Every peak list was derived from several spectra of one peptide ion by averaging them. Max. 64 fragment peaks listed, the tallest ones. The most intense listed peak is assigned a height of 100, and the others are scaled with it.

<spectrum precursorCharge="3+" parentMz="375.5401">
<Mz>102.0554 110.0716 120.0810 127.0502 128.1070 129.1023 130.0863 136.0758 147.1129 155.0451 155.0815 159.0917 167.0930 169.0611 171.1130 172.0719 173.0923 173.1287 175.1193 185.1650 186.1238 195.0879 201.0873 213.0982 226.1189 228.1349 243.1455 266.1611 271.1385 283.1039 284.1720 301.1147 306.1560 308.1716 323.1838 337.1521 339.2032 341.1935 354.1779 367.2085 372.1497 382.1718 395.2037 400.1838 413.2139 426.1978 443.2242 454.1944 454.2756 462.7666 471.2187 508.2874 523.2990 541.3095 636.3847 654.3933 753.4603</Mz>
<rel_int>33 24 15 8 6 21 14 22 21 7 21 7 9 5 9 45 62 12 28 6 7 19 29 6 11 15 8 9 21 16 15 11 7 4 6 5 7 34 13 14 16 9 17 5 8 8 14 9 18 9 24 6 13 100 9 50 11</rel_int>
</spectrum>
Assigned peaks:
147.1129  y_1
284.1720  y_2
341.1935  y_3
454.2756  y_4
541.3095  y_5
654.3933  y_6
753.4603  y_7
462.7666  y_9²⁺
201.0873  b_2
372.1497  b_4
471.2187  b_5
129.1023  y_1-H2O
130.0863  y_1-NH3
266.1611  y_2-H2O
323.1838  y_3-H2O
523.2990  y_5-H2O
636.3847  y_6-H2O
454.1944  b_5-NH3
173.0923  a_2
443.2242  a_5
167.0930  internal GH-CO
171.1130  internal IG
172.0719  internal GN
195.0879  internal GH
271.1385  internal GNV
283.1039  internal EGN-H2O
301.1147  internal EGN
308.1716  internal IGH
395.2037  internal SIGH
400.1838  internal EGNV
102.0554  Imm-E
110.0716  Imm-H
Rank 1: AEGNVLSIGHK
Estimated confidence: 0.99
Formula: C48H81N15O16; Theoretical neutral mass: 1123.5986 Da; Share of listed intensity explained: 73%; Residues the ladder does not order: A1-E2, G3-N4

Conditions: Taxonomy: Escherichia coli. Fragment ions were generated by HCD.